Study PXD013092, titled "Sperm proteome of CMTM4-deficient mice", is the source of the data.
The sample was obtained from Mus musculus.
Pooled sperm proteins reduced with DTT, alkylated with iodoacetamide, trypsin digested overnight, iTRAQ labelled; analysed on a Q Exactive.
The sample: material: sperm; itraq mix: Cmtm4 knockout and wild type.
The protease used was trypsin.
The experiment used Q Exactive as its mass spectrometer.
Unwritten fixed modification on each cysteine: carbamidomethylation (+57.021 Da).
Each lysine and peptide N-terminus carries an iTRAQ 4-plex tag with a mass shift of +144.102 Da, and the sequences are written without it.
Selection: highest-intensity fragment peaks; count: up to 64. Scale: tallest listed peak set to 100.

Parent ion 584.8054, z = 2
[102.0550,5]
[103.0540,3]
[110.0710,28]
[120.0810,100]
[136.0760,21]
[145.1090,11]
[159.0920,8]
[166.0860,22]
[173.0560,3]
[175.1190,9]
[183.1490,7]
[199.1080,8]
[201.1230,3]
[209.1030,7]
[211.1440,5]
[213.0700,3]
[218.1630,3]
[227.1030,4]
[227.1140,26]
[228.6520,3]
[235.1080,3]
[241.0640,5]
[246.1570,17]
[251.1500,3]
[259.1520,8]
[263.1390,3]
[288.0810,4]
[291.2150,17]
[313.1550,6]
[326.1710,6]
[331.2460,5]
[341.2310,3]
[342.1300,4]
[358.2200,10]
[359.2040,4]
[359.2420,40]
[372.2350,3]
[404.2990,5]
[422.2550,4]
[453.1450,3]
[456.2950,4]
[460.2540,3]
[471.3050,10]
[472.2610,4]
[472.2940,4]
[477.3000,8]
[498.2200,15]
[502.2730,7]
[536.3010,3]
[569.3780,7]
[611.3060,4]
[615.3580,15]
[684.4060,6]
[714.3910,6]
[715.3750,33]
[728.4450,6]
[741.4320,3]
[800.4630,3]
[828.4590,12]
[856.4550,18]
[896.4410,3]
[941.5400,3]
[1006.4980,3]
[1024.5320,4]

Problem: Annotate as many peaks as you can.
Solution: 166.0860 = y1; 313.1550 = y2; 246.1570 = b1; 359.2420 = b2; 456.2950 = b3; 569.3780 = b4; 684.4060 = b5; 741.4320 = b6; 856.4550 = b7; 341.2310 = b2-H2O; 218.1630 = a1; 331.2460 = a2; 828.4590 = a7; 288.0810 = internal DGD; 326.1710 = internal PID; 498.2200 = internal PIDGD; 120.0810 = immonium F; 145.1090 = intact tag

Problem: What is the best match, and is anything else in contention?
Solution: TIPIDGDFF, 99%

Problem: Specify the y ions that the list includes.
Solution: y1 and y2.

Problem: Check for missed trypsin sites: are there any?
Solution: No, none.

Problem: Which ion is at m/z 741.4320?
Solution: The peak at m/z 741.4320 is the ion b6, which here means the first 6 residues (TIPIDG), charge 1+.